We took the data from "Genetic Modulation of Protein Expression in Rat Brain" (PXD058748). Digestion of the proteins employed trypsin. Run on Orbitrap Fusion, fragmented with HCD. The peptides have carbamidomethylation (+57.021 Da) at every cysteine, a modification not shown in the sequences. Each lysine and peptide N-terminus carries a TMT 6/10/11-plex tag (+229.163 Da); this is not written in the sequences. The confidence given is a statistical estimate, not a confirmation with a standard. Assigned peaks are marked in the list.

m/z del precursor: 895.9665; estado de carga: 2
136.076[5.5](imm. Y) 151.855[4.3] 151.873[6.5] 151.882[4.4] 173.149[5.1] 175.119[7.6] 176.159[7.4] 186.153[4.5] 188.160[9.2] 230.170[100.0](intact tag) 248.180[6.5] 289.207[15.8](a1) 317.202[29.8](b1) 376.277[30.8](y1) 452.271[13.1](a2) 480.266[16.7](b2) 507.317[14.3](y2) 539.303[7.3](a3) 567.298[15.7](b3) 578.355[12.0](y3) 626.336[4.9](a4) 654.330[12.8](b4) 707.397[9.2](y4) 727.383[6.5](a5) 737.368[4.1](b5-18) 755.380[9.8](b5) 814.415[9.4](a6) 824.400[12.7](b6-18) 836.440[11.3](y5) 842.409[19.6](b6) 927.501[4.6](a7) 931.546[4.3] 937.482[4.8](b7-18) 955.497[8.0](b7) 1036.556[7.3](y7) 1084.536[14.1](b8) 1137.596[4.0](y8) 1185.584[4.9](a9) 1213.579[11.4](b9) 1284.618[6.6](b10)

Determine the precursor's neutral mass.
Multiplying (m/z − 1.00728) by 2 gives a neutral mass of 1789.918 Da.

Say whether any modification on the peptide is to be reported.
No, nothing to report.

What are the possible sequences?
SYSSTSIEEAMK
Est. probability: 99%
Lower-ranked matches: none

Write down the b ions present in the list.
b1, b2, b3, b4, b5, b6, b7, b8, b9 and b10.